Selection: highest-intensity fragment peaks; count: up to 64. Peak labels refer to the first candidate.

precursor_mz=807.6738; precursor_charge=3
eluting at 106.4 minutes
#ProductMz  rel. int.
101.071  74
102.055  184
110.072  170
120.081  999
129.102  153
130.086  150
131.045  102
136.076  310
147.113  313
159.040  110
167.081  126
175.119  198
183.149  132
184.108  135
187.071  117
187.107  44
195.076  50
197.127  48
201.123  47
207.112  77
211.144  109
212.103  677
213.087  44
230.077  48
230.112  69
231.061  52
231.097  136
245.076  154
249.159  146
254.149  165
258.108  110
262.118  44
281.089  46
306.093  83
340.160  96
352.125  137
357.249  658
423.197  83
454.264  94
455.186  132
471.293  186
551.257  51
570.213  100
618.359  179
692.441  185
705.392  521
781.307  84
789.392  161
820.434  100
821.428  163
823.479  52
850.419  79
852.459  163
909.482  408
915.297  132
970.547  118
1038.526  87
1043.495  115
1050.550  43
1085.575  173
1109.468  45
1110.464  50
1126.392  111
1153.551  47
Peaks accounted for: y1 = 147.113; y3 = 357.249; y4 = 471.293; y5 = 618.359; y6 = 705.392; y7 = 852.459; y8 = 909.482; y9 = 1038.526; y10 = 1153.551; b1 = 159.040; b2 = 258.108; y1-H2O = 129.102; y1-NH3 = 130.086; y4-NH3 = 454.264; a1 = 131.045; a2 = 230.112; int PL-CO = 183.149; int PN-CO = 184.108; int EG = 187.071; int VP = 197.127; int PL = 211.144; int PN = 212.103; int DD = 231.061; int DE = 245.076; int FN = 262.118; int PNQ = 340.160; int PNPN = 423.197; int PNQD = 455.186; int PNPNQ = 551.257; int PNQDD = 570.213; immonium Q = 101.071; immonium E = 102.055; immonium F = 120.081
Rank 1: (carb)-DVPNPNQDDDDDEGFSFNPLK [0.99]
Elemental formula: C102H145N27O42 | Source protein: Nuclear cap-binding protein subunit 1 (NCBP1, Q09161) | Location: 523-543 | Organism: Homo sapiens | Residues whose order the peaks leave open: P3-D11, P19-L20

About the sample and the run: organism=Homo sapiens. Peptides were generated by digestion with trypsin. The fragmentation method was HCD.